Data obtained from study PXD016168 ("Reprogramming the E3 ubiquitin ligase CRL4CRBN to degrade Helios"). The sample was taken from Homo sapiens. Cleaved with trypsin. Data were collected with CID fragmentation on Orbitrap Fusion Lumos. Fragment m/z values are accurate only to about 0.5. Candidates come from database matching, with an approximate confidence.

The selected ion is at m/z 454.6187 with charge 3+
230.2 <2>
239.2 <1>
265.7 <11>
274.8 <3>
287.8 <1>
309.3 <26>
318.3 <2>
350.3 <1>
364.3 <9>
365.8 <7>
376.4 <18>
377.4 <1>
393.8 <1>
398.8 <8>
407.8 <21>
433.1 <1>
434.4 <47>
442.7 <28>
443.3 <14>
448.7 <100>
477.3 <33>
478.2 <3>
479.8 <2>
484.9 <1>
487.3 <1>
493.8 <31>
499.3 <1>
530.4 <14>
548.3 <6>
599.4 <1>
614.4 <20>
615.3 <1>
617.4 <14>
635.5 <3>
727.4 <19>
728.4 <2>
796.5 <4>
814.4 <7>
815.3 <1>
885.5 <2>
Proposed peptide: (+229.16)-LGVDISATK(+229.16)
Probability correct: 99%
Modifications: a TMT 6/10/11-plex tag on the N-terminus and a TMT 6/10/11-plex tag on K9
Monoisotopic mass: 1360.8332 Da
Mass error: +0.8 ppm
Protein: Phenylalanine--tRNA ligase beta subunit (FARSB, Q9NSD9)
Location: 427-435
Measured neutral mass: 1360.834 Da
Order not fixed by the main ion series: L1-D4
Annotation: [(448.7, "precursor-H2O 3+"), (434.4, "b7-H2O 2+"), (477.3, "y2"), (493.8, "b8 2+"), (309.3, "y4-H2O 2+"), (407.8, "b6 2+"), (614.4, "b4"), (727.4, "b5"), (376.4, "y1"), (530.4, "y3-H2O"), (617.4, "y4-H2O"), (443.3, "b7 2+"), (364.3, "b5 2+"), (398.8, "b6-H2O 2+"), (365.8, "y5-H2O 2+"), (814.4, "b6"), (548.3, "y3"), (796.5, "b6-H2O"), (478.2, "y2 13C"), (635.5, "y4"), (274.8, "y3 2+"), (318.3, "y4 2+"), (728.4, "b5 13C"), (615.3, "b4 13C"), (377.4, "y1 13C"), (815.3, "b6 13C")]